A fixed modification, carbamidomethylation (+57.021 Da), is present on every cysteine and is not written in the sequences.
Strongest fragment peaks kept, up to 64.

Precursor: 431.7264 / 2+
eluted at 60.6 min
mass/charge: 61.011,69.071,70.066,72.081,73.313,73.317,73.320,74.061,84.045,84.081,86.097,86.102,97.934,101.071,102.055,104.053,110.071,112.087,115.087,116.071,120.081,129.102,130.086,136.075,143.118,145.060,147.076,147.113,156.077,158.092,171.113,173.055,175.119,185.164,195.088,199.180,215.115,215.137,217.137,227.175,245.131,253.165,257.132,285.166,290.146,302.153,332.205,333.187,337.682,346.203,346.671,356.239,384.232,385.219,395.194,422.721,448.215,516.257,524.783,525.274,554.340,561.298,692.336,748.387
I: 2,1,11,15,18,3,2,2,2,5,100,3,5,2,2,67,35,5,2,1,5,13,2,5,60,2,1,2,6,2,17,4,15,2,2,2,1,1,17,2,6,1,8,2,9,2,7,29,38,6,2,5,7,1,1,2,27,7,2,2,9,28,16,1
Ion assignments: 175.12: y1, 333.19: y3, 448.22: y4, 561.30: y5, 692.34: y6, 346.67: y6^2, 171.11: b2, 302.15: b3, 158.09: y1-NH3, 215.12: y2-NH3, 143.12: a2, 422.72: precursor-H2O^2, 217.14: internal LM-CO, 245.13: internal LM, 74.06: T immonium, 86.10: L/I immonium, 104.05: M immonium, 112.09: R-NH3 immonium
Ranked matches:
1) GLMLDTGR (very high)
Modifications: none; Molecular formula: C35H63N11O12S; Theoretical neutral mass: 861.4378 Da; Mass error: +0.5 ppm; Intensity explained: 60%; Bond coverage: 5 of 7; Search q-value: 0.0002; Protein: Beta-hexosaminidase (NEMVEDRAFT_v1g248668, A7T3N0); Location: 169-176; Precursor neutral mass: 861.438 Da; Order not fixed by the main ion series: G1-L2, T6-G7

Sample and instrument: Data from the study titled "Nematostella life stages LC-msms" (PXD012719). The sample material stems from Nematostella vectensis. The proteins underwent trypsin digestion. Mass spectrometer: Q Exactive. Fragmentation method: HCD.